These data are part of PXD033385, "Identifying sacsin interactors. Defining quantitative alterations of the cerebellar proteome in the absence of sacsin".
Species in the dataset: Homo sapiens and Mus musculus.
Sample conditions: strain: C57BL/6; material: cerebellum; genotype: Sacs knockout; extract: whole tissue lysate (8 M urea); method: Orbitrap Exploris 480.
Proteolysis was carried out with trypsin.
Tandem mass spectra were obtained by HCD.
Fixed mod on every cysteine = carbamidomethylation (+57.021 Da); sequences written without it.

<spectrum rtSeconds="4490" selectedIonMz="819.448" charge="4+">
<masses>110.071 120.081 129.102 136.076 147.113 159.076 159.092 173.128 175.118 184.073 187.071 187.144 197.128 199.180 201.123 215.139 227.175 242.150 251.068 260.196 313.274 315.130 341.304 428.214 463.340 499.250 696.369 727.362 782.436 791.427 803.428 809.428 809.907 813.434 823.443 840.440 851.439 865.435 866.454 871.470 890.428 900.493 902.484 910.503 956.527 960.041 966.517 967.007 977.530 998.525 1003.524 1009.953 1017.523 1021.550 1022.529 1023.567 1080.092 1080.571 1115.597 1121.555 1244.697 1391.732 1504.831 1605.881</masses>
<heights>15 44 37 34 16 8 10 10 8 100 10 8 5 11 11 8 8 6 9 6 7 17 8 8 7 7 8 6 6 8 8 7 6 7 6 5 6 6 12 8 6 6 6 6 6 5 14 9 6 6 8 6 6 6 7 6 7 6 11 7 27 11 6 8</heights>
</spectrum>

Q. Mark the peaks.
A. 120.081 immonium F | 129.102 y1-H2O | 1244.697 y10 | 315.130 b3 | 147.113 y1 | 110.071 immonium H | 1115.597 y20-NH3++ | 1391.732 y11 | 187.071 b2 | 803.428 y13++ | 428.214 b4 | 187.144 y3++ | 159.076 a2 | 696.369 y11++ | 1605.881 y13 | 499.250 b5 | 1080.092 y19-NH3++ | 260.196 y2 | 727.362 b7 | 910.503 y15++ | 1504.831 y12 | 840.440 b8 | 960.041 y16++

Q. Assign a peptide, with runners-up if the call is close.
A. DAQIADILSTAGTVVTITIM[Oxidation]PTFIFEHIIK, very strong, 99%

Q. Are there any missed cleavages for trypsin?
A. The peptide contains none.

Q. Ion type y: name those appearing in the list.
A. y1, y2, y3, y10, y11, y12, y13, y15 and y16.

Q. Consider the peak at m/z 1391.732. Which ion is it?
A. The ion at m/z 1391.732 is y11, corresponding to the last 11 residues (MPTFIFEHIIK), charge 1+.

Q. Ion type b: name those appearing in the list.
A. b2, b3, b4, b5, b7 and b8.